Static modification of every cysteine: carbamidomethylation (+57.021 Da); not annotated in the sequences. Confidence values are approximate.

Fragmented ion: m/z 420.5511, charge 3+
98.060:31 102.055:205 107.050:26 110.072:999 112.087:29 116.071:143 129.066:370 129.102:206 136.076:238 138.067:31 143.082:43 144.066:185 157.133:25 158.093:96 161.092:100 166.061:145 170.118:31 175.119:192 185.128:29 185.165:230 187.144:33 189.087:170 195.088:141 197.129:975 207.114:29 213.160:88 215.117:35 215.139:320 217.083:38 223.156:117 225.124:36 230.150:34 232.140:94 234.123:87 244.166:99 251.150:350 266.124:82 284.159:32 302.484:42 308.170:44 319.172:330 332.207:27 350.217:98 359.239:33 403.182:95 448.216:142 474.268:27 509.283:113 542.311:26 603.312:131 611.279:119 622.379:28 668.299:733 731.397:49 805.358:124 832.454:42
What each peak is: 175.12: y1; 232.14: y2; 319.17: y3; 448.22: y4; 611.28: y5; 668.30: y6; 805.36: y7; 403.18: y7++; 158.09: y1-NH3; 215.12: y2-NH3; 225.12: b2-H2O; 102.06: a1; 215.14: a2; 185.17: int. IV-CO; 189.09: int. ES-CO; 195.09: int. HG; 213.16: int. IV; 217.08: int. ES; 223.16: int. LH-CO; 251.15: int. LH; 308.17: int. LHG; 350.22: int. VLH; 110.07: imm H; 112.09: imm R-NH3; 136.08: imm Y
Suggested sequence: EIVLHGYESGR
Certainty: 0.99
Lower-ranked matches: -
Formula: C55H86N16O18 | Calculated mass: 1258.6306 Da | Share of listed intensity explained: 61% | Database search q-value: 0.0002

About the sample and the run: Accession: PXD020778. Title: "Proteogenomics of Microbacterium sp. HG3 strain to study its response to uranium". The sample originates from Microbacterium sp. Sample details: strain: HG3. The protein sample was treated with trypsin for digestion. Data were collected on Q Exactive HF.